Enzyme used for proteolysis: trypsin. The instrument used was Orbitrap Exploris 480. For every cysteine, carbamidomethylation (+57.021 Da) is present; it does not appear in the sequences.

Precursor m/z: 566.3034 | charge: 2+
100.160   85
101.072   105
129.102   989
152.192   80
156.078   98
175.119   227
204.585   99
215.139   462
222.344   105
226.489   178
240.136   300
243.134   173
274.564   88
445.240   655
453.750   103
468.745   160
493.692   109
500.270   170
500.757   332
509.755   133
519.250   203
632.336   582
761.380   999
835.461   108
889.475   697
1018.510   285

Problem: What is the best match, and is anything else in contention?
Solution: IEKELNTER
Certainty: very high, 99%

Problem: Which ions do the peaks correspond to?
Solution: 175.119: y1, 215.139: a2, 243.134: b2, 445.240: y7 2+, 500.270: b4, 500.757: y8-H2O 2+, 509.755: y8 2+, 519.250: y4, 632.336: y5, 761.380: y6, 889.475: y7, 1018.510: y8